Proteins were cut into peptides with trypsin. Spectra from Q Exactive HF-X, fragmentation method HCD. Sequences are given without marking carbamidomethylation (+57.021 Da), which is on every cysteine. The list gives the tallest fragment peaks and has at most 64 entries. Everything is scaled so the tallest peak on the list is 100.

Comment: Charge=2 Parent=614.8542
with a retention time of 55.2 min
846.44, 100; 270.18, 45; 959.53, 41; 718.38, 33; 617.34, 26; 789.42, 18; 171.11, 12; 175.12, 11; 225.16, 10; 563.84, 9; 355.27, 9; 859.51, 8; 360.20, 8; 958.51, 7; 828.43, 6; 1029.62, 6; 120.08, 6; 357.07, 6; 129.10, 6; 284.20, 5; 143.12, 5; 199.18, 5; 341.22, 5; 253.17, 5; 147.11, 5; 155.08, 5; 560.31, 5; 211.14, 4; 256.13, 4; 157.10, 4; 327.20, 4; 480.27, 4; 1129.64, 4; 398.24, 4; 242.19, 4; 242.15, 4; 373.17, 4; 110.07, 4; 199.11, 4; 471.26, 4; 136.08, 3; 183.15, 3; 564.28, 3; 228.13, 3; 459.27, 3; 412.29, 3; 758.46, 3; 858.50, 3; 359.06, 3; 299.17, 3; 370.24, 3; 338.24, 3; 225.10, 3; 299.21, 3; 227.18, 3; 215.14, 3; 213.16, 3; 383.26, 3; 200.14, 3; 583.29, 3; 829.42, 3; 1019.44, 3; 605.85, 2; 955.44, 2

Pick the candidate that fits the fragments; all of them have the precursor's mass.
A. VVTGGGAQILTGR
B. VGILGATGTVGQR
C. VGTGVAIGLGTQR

Answer: B

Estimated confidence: firm, 99%
Explained peaks:
- a2, 129.10
- internal-GI-CO, 143.12
- b2, 157.10
- internal-GI, 171.11
- y1, 175.12
- internal-IL-CO, 199.18
- internal-IL, 227.18
- internal-LGA, 242.15
- a3, 242.19
- b3, 270.18
- internal-GIL, 284.20
- internal-GILG, 341.22
- a4, 355.27
- y3, 360.20
- b4, 383.26
- y4, 459.27
- y10-H2O++, 471.26
- y10++, 480.27
- y5, 560.31
- prec-H2O++, 605.85
- y6, 617.34
- y7, 718.38
- y8, 789.42
- y9-H2O, 828.43
- y9-NH3, 829.42
- y9, 846.44
- y10, 959.53
- y12, 1129.64